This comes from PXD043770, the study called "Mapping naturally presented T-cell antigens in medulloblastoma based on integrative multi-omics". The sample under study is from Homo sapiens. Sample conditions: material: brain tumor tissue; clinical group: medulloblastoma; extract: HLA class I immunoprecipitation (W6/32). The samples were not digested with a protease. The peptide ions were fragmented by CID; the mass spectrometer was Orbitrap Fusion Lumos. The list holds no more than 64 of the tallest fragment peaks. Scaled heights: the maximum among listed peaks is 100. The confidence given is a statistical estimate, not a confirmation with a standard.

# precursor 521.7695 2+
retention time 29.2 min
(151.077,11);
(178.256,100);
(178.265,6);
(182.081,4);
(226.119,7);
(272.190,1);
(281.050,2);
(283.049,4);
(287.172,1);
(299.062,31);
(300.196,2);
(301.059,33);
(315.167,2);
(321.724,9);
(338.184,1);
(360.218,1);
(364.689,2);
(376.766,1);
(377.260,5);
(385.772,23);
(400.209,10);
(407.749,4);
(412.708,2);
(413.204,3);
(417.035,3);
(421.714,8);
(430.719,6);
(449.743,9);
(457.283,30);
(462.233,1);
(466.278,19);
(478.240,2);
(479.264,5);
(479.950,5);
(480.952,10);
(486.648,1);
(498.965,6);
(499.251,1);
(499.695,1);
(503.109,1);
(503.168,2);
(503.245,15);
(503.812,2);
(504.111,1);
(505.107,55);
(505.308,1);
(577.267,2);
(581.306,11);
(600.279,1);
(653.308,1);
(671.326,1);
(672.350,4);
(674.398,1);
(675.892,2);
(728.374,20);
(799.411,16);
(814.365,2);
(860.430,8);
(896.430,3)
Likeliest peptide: GSVAFDYRK
Reliability: near certain
Monoisotopic mass: 1041.5243 Da
Bond coverage: 6 of 8
Taxon: Homo sapiens
Neutral mass: 1041.524 Da
Peak labels: 466.278 y3 | 581.306 y4 | 728.374 y5 | 364.689 y5 2+ | 799.411 y6 | 400.209 y6 2+ | 449.743 y7 2+ | 315.167 b4 | 462.233 b5 | 577.267 b6 | 896.430 b8 | 226.119 b3-H2O | 287.172 a4